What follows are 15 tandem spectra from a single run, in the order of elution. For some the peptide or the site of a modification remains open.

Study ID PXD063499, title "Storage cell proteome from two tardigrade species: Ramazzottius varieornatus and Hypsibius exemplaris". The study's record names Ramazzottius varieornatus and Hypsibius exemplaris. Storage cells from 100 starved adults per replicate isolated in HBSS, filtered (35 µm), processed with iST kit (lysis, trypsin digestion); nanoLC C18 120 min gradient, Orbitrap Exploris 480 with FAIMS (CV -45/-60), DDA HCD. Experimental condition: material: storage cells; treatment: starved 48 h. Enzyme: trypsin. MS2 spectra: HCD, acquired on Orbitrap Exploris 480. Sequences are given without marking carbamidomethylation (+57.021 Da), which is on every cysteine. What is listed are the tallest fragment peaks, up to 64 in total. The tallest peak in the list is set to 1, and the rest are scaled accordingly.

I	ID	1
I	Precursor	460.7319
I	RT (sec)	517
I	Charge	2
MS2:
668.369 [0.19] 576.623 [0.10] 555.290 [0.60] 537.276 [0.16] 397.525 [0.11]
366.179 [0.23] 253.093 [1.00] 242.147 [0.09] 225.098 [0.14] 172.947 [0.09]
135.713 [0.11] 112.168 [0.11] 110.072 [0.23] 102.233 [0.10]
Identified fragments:
mz,ion
110.072,imm. H
225.098,a2
253.093,b2
366.179,b3
537.276,y5-H2O
555.290,y5
668.369,y6
Possible sequences: {"DHLPSSHK": "90%"}
Bond coverage: 2 of 7 | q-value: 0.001

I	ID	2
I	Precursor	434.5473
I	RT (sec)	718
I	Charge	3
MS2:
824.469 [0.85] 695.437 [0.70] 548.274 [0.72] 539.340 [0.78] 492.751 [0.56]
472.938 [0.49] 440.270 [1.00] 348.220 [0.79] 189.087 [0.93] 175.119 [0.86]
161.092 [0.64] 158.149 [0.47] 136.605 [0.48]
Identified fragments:
mz,ion
161.092,a2
175.119,y1
189.087,b2
348.220,y6²⁺
440.270,y3
492.751,y8²⁺
539.340,y4
548.274,y9-H2O²⁺
695.437,y6
824.469,y7
Possible sequences: {"TSECEGVVHKR": "99%"}
Bond coverage: 7 of 10 | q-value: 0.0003

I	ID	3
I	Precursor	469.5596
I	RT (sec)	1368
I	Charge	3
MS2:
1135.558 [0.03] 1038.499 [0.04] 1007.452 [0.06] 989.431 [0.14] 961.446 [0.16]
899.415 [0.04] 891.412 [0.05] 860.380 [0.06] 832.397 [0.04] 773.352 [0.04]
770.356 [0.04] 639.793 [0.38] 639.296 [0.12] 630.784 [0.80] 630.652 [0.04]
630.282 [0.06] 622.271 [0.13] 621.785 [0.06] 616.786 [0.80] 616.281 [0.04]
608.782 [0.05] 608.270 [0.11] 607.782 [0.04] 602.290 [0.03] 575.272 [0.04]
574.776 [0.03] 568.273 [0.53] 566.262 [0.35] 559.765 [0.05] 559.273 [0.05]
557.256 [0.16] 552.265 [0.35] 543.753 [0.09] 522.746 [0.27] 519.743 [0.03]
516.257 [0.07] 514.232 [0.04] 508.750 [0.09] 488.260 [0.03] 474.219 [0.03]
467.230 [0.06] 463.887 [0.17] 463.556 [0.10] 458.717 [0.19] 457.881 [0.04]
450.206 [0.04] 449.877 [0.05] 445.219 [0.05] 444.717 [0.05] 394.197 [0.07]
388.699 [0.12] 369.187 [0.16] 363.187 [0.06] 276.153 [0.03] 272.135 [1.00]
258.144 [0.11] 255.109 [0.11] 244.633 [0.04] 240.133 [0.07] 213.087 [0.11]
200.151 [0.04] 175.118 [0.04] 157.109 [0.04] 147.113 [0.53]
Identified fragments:
mz,ion
147.113,y1
213.087,internal DP
255.109,b2-NH3
258.144,y2-H2O
272.135,b2
276.153,y2
363.187,y3
369.187,b3
388.699,y6²⁺
394.197,b6²⁺
450.206,b7-NH3²⁺
458.717,b7²⁺
463.556,precursor-H2O³⁺
463.887,precursor-NH3³⁺
474.219,y4-NH3
488.260,a4
514.232,b8-NH3²⁺
516.257,b4
519.743,y8²⁺
522.746,b8²⁺
557.256,b9-H2O²⁺
559.273,y9-H2O²⁺
559.765,y9-NH3²⁺
566.262,b9²⁺
568.273,y9²⁺
616.786,y10-H2O²⁺
621.785,b10-H2O²⁺
622.271,b10-NH3²⁺
630.784,b10²⁺
770.356,b6-NH3
891.412,y7
Possible sequences: {"RDPFDREQSEK": "99%"}
Bond coverage: 9 of 10 | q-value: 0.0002

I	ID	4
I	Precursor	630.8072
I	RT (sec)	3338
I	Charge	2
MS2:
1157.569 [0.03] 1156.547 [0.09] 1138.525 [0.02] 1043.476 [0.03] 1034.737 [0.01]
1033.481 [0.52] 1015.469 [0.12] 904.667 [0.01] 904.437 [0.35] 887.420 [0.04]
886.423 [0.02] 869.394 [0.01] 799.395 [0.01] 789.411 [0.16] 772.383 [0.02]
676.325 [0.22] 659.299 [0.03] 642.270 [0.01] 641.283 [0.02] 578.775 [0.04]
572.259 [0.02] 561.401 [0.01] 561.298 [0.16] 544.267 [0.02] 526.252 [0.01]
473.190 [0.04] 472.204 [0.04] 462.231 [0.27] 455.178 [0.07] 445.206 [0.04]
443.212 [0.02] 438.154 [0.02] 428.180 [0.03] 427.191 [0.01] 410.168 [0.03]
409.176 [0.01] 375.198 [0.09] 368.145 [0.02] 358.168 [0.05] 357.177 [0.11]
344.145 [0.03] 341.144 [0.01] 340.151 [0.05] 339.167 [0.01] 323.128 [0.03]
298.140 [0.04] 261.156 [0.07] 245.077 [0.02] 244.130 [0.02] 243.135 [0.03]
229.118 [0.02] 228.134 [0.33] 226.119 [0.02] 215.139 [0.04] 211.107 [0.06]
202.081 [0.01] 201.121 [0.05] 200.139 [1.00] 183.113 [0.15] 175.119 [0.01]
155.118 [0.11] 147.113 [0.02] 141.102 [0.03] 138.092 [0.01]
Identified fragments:
mz,ion
147.113,y1
200.139,a2
202.081,internal SN
211.107,b2-NH3
215.139,internal LE-CO
228.134,b2
229.118,internal DL
243.135,internal LE
244.130,y2-NH3
245.077,internal ED
261.156,y2
339.167,b3-H2O
340.151,b3-NH3
344.145,internal DLD
357.177,b3
358.168,y3-NH3
375.198,y3
443.212,internal DLDV
445.206,y4-NH3
455.178,b4-NH3
462.231,y4
472.204,b4
473.190,internal EDLD
561.298,y5
659.299,y6-NH3
676.325,y6
772.383,y7-NH3
789.411,y7
869.394,b8-NH3
886.423,b8
904.437,y8
1015.469,y9-H2O
1033.481,y9
Possible sequences: {"NLEDLDVSNNK": "99%"}
Bond coverage: 9 of 10 | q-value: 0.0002

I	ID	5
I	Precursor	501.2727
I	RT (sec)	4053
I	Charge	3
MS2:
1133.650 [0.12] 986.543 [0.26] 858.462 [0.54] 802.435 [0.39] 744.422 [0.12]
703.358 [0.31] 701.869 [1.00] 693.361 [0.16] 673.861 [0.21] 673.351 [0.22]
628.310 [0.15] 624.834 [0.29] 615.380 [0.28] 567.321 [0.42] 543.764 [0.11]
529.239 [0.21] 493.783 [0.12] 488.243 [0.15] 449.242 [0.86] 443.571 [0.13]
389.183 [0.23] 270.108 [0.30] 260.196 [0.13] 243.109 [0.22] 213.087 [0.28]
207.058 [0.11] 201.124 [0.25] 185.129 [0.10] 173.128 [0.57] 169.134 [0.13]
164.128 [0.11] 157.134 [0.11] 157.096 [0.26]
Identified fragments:
mz,ion
157.096,b2
213.087,internal PD
243.109,internal NQ
260.196,y2
270.108,internal GPD
449.242,y11³⁺
493.783,y8²⁺
567.321,y9²⁺
615.380,y5
624.834,y10²⁺
673.351,y11²⁺
693.361,y12-NH3²⁺
701.869,y12²⁺
744.422,y6
858.462,y7
Possible sequences: {"VGPDFKNELNQIK": "99%"}
Bond coverage: 9 of 12 | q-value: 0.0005

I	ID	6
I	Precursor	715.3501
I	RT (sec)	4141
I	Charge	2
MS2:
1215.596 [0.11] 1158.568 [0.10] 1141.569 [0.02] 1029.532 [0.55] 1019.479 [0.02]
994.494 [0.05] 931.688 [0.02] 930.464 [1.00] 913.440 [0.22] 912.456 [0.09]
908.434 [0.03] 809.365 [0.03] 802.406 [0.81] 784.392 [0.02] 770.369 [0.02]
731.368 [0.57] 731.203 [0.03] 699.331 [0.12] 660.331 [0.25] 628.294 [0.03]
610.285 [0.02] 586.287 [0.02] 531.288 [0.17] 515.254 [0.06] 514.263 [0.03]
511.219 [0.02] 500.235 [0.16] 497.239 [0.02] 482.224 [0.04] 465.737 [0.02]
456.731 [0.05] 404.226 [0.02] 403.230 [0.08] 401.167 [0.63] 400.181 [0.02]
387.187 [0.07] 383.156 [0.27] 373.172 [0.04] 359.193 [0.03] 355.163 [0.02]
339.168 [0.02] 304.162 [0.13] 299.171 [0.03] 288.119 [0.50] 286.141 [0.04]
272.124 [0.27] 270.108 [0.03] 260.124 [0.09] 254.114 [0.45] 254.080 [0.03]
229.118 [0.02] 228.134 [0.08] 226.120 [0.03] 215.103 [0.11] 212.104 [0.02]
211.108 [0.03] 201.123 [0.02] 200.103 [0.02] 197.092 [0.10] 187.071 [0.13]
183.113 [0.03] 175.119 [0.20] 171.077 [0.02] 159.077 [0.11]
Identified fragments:
mz,ion
159.077,internal TG
175.119,y1
187.071,internal GE
197.092,b2-H2O
200.103,internal QA
201.123,internal EV-CO
211.108,internal EV-H2O
215.103,b2
228.134,internal VQ
229.118,internal EV
254.114,b3-H2O
270.108,internal TGE-H2O
272.124,b3
286.141,internal GEV
288.119,internal TGE
299.171,internal VQA
304.162,y2
373.172,a4
383.156,b4-H2O
387.187,internal TGEV
400.181,internal QAAE
401.167,b4
403.230,y3
456.731,y8-H2O²⁺
465.737,y8²⁺
482.224,b5-H2O
500.235,b5
514.263,y4-NH3
531.288,y4
610.285,b6-H2O
628.294,b6
660.331,y5
699.331,b7
731.368,y6
770.369,b8
784.392,y7-H2O
802.406,y7
912.456,y8-H2O
913.440,y8-NH3
930.464,y8
1029.532,y9
1158.568,y10
1215.596,y11
Possible sequences: {"[Acetyl]-ATGEVQAAEQVER": "99%"}
Bond coverage: 11 of 12 | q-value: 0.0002

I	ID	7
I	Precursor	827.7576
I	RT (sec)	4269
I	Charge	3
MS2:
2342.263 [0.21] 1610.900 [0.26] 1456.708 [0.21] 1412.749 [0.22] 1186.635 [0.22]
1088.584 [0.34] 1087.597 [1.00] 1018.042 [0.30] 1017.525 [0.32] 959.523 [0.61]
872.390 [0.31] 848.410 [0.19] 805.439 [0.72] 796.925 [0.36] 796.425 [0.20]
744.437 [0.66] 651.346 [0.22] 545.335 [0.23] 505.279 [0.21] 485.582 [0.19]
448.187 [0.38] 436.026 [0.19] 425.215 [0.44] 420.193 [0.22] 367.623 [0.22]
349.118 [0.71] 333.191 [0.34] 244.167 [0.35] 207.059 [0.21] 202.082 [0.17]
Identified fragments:
mz,ion
202.082,b2
333.191,y3
349.118,b3
420.193,a4
425.215,internal PAAGQ
448.187,b4
545.335,y5
744.437,y8
796.425,y17-H2O²⁺
796.925,y17-NH3²⁺
805.439,y17²⁺
872.390,b9
959.523,y10
1017.525,y22²⁺
1087.597,y11
1186.635,y12
Possible sequences: {"SNM[Oxidation]VPAAGQPGPATVQSQGAALVASR": "90%"}
Bond coverage: 10 of 25 | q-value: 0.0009

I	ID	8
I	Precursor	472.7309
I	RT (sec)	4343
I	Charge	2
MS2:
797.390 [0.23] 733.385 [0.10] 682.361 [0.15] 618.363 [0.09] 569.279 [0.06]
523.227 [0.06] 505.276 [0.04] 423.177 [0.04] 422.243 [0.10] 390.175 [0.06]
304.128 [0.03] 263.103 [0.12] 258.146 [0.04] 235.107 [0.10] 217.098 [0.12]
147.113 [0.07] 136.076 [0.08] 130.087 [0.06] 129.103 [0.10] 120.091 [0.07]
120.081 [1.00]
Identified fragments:
mz,ion
120.081,imm. F
129.103,y1-H2O
130.087,y1-NH3
147.113,y1
235.107,a2
258.146,y2-NH3
263.103,b2
422.243,y3
505.276,y4-CH4SO
523.227,b4
569.279,y4
618.363,y5-CH4SO
682.361,y5
797.390,y6
Possible sequences: {"FDLM[Oxidation]FQK": "99%"}
Bond coverage: 5 of 6 | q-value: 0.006

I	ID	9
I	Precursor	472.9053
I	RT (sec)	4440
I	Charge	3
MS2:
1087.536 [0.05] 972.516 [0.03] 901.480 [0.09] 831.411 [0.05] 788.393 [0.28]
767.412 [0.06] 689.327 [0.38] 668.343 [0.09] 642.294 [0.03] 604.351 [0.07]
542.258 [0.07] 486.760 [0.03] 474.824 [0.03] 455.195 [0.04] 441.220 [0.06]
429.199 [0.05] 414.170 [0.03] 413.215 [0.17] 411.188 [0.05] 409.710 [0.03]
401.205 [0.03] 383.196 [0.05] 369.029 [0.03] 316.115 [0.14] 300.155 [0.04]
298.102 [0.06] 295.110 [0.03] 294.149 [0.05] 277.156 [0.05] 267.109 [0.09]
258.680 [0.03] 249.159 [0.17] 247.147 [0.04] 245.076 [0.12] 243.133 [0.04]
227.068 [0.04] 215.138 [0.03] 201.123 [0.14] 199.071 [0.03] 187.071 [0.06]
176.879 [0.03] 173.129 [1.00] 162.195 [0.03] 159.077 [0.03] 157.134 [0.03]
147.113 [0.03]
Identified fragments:
mz,ion
147.113,y1
159.077,internal DA-CO
173.129,a2
187.071,internal DA
201.123,b2
215.138,internal LE-CO
227.068,internal ED-H2O
243.133,internal LE
245.076,internal ED
267.109,internal EH
298.102,internal EDA-H2O
300.155,internal DAL
316.115,internal EDA
413.215,y3
429.199,internal LEDA
486.760,y8²⁺
542.258,y4
689.327,y5
788.393,y6
901.480,y7
972.516,y8
1087.536,y9
Possible sequences: {"SLEDALVFEHEK": "99%"}
Bond coverage: 9 of 11 | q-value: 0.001

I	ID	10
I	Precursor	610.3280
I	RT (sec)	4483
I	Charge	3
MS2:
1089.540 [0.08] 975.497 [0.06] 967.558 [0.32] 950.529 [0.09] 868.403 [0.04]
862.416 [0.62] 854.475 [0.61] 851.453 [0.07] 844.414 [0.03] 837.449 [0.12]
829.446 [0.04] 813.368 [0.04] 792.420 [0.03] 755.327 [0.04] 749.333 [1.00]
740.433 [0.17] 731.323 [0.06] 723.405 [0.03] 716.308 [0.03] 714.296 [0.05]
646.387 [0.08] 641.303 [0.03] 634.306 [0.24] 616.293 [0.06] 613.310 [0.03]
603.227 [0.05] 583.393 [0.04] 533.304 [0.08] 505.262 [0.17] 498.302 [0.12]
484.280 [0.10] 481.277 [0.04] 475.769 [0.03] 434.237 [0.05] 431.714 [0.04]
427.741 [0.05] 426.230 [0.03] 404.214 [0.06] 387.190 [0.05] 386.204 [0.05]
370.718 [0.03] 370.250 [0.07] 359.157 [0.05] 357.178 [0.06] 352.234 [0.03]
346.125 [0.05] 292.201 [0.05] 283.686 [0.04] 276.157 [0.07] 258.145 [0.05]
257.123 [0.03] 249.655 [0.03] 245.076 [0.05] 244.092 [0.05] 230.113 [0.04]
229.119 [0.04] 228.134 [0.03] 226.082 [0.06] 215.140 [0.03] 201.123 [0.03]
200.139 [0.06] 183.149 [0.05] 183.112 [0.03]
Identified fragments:
mz,ion
200.139,internal NL-CO
201.123,internal LD-CO
226.082,internal EN-H2O
228.134,internal NL
229.119,internal LD
230.113,internal TQ
244.092,internal EN
245.076,internal DE
249.655,b4²⁺
257.123,internal QQ
258.145,y2-H2O
276.157,y2
346.125,internal DET
352.234,b3-H2O
357.178,internal IEN
359.157,internal ETQ
370.250,b3
370.718,b6²⁺
386.204,y3-H2O
387.190,y3-NH3
404.214,y3
427.741,b7²⁺
431.714,y7²⁺
475.769,b8-NH3²⁺
481.277,b4-NH3
484.280,b8²⁺
498.302,b4
505.262,y4
616.293,y5-H2O
634.306,y5
723.405,b6-NH3
731.323,y6-H2O
740.433,b6
749.333,y6
837.449,b7-NH3
844.414,y7-H2O
854.475,b7
862.416,y7
950.529,b8-NH3
967.558,b8
975.497,y8
1089.540,y9
Possible sequences: {"KIQQIENLLDETQEK": "99%"}
Bond coverage: 10 of 14 | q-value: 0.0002

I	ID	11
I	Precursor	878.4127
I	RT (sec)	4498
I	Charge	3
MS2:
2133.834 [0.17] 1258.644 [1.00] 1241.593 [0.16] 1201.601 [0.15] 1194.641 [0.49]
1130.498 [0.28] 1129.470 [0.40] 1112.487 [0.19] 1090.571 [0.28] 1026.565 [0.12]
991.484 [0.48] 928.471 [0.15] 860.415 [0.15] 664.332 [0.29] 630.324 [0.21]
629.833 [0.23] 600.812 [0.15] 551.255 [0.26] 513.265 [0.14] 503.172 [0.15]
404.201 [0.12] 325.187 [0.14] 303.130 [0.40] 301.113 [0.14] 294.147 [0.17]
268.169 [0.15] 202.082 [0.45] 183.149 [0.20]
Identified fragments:
mz,ion
202.082,b2
294.147,y2
301.113,internal DGQ
303.130,b3
325.187,internal PIN
513.265,b5
551.255,y4
629.833,y11²⁺
664.332,y5
860.415,y7-NH3
991.484,y8
1090.571,y9
1129.470,b11
1194.641,y11-CH4SO
1258.644,y11
Possible sequences: {"SNTPINSDGQDVM[Oxidation]PAVNNVLEQM[Oxidation]K": "90%"}
Bond coverage: 10 of 23 | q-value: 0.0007

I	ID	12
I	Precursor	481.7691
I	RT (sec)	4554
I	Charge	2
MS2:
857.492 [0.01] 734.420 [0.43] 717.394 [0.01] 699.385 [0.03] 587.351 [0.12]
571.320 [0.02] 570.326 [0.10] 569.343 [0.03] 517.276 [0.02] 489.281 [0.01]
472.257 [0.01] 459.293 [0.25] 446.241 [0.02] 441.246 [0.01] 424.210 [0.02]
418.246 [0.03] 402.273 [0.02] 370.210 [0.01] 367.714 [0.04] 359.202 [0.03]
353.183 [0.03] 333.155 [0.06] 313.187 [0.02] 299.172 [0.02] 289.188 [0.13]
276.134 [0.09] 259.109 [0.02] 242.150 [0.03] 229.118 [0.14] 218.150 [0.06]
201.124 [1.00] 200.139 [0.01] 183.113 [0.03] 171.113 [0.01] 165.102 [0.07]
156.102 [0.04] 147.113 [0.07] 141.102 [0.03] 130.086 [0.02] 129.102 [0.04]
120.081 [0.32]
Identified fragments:
mz,ion
120.081,imm. F
129.102,y1-H2O
130.086,y1-NH3
147.113,y1
171.113,internal GI
200.139,y2-H2O
201.124,a2
218.150,y2
229.118,b2
242.150,internal GIA
276.134,internal FQ
289.188,y3
299.172,internal QGI
313.187,internal GIAA
333.155,internal FQG
359.202,y7-NH3²⁺
367.714,y7²⁺
370.210,internal QGIA
402.273,y4
446.241,internal IFQG
459.293,y5
570.326,y6-NH3
587.351,y6
717.394,y7-NH3
734.420,y7
Possible sequences: {"DIFQGIAAK": "99%"}
Bond coverage: 7 of 8 | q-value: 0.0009

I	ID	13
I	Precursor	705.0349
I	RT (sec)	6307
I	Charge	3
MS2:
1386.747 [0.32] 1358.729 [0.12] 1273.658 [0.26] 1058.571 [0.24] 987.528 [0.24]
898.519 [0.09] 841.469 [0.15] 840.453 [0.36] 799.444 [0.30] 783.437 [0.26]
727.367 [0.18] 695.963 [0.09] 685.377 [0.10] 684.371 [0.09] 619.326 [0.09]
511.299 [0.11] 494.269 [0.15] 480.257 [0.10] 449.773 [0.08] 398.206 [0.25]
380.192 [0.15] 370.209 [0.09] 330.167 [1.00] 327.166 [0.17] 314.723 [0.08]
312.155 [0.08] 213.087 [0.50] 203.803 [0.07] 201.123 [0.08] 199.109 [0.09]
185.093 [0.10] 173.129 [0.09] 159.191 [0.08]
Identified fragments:
mz,ion
185.093,internal PD-CO
199.109,internal PT
213.087,internal PD
312.155,y3-H2O
327.166,internal PTAG
330.167,y3
398.206,internal PTAGA
494.269,b9²⁺
684.371,b6
727.367,y8
783.437,b7
840.453,b8
987.528,b9
1058.571,b10
1273.658,b12
1386.747,b13
Possible sequences: {"ALREDVVGFASQLPTAGAPDV": "90%"}
Bond coverage: 8 of 20 | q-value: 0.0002

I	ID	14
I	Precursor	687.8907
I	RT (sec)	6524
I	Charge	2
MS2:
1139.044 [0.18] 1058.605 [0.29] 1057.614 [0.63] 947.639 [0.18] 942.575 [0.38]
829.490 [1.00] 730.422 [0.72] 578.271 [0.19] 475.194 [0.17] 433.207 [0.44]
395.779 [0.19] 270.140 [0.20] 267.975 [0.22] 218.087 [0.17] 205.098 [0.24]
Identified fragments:
mz,ion
205.098,b2
433.207,b4
730.422,y6
829.490,y7
942.575,y8
Possible sequences: {"FGLDIVSLNLQR": "45%", "FGLDLVSLNIQR": "45%"}

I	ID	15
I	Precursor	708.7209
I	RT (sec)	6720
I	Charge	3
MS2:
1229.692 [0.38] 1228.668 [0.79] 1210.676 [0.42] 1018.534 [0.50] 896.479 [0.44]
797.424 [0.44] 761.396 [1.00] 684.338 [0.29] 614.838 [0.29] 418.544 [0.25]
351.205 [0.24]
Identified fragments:
mz,ion
614.838,y11²⁺
684.338,b7
761.396,y6
797.424,b8
896.479,b9
1018.534,y9
1210.676,y11-H2O
1228.668,y11
Possible sequences: {"LVDGQGNIVPLGTVGEIWTR": "90%"}
Bond coverage: 5 of 19 | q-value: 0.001